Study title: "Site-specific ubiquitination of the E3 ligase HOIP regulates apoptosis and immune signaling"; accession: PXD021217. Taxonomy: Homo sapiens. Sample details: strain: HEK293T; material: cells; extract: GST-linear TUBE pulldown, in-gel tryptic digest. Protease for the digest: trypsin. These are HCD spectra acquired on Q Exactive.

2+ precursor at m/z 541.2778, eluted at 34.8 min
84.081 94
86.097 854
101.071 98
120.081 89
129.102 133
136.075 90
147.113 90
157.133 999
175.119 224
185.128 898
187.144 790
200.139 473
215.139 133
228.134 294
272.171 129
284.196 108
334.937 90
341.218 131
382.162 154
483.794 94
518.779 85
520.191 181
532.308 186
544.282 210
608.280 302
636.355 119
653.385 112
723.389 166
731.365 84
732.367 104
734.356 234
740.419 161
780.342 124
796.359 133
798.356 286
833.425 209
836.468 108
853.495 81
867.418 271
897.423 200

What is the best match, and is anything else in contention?
AIVW(kyn)GM(ox)QTR
Reliability: 90%
Next best: none found

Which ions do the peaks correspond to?
| m/z | ion |
|---|---|
| 86.097 | imm. L/I |
| 101.071 | imm. Q |
| 157.133 | a2 |
| 175.119 | y1 |
| 185.128 | b2 |
| 284.196 | b3 |
| 544.282 | y5-CH4SO |
| 608.280 | y5 |
| 734.356 | y6-CH4SO |
| 780.342 | y6-H2O |
| 798.356 | y6 |
| 833.425 | y7-CH4SO |
| 897.423 | y7 |

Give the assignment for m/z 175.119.
The m/z 175.119 peak is y1, meaning the last residue (R), charge 1+.

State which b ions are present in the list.
b2 and b3.